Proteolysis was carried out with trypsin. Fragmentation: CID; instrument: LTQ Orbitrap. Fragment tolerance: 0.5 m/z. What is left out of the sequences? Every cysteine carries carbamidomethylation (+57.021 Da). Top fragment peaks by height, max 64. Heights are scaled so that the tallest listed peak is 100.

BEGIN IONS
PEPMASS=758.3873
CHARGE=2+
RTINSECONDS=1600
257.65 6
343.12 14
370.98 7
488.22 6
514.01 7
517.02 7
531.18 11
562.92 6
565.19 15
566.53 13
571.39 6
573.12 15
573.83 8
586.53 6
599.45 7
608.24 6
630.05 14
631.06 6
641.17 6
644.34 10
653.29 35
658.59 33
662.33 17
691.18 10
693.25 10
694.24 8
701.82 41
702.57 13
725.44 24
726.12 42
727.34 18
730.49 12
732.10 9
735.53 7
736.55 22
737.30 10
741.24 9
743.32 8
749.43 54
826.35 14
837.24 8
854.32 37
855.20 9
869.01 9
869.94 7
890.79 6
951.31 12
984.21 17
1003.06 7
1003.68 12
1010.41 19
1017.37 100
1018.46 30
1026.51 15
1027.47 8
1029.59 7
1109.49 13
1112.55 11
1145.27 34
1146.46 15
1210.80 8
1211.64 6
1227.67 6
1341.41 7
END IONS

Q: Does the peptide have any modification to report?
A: No reportable modification.

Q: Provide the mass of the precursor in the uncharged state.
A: The expression (m/z − 1.00728) × 2 evaluates to 1514.760 Da.

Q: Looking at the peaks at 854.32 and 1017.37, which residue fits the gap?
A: The spacing of 163.05 matches tyrosine (Y), whose residue mass is 163.06.

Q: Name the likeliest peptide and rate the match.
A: ISGLKYCEYLNR
Reliability: high

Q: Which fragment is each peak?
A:
- y4, 565.19
- y5, 694.24
- y6, 854.32
- y7, 1017.37
- y8++, 573.12
- y9++, 630.05
- y10++, 658.59
- y11++, 701.82
- b6, 662.33
- b8, 951.31
- b10, 1227.67
- y6-NH3, 837.24
- b6-H2O, 644.34
- a4, 343.12
- prec-H2O++, 749.43
- y6 isotope, 855.20
- y7 isotope, 1018.46

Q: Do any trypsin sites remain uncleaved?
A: Yes, 1; the enzyme did not cut after K5.

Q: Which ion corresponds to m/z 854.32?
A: What appears at m/z 854.32 is y6, namely the last 6 residues (CEYLNR), charge 1+.

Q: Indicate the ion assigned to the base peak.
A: That peak, m/z 1017.37, is y7: the last 7 residues (YCEYLNR), charge 1+.